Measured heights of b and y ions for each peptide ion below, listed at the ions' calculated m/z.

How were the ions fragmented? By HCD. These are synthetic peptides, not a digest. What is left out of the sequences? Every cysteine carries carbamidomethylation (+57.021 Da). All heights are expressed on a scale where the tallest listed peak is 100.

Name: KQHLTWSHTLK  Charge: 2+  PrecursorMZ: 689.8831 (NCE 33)
147.11 41 y1
257.16 34 b2
260.20 35 y2
361.24 37 y3
394.22 31 b3
498.30 26 y4
507.30 27 b4
509.76 17 b8 2+
560.29 40 b9 2+
561.81 83 y9 2+
585.34 38 y5
616.83 59 b10 2+
625.84 23 y10 2+
771.41 38 y6
794.43 11 b6
872.46 100 y7
881.46 12 b7
985.55 67 y8
1018.52 14 b8
1119.57 8 b9
1122.61 87 y9
1232.65 8 b10
1250.66 15 y10

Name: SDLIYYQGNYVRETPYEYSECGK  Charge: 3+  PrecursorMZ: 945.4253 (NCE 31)
147.11 7 y1
203.07 16 b2
204.13 7 y2
316.15 100 b3
364.16 27 y3
429.23 24 b4
493.21 8 y4
580.24 20 y5
592.30 6 b5
743.30 15 y6
809.36 7 y13 2+
872.35 6 y7
890.90 7 y14 2+
976.43 38 y16 2+
1040.46 22 y17 2+
1121.99 42 y18 2+
1132.46 21 y9
1203.52 65 y19 2+
1260.06 9 y20 2+

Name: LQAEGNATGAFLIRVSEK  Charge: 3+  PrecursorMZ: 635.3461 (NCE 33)
147.11 24 y1
242.15 88 b2
276.16 3 y2
313.19 19 b3
363.19 9 y3
462.26 8 y4
496.30 8 y8 2+
560.33 14 y10 2+
610.85 21 y11 2+
618.36 21 y5
646.37 20 y12 2+
703.39 10 y13 2+
731.44 25 y6
731.90 46 y14 2+
796.43 29 y15 2+
831.94 100 y16 2+
844.53 25 y7
895.97 4 y17 2+
991.59 32 y8
1062.63 17 y9
1119.65 53 y10
1220.70 40 y11
1291.74 9 y12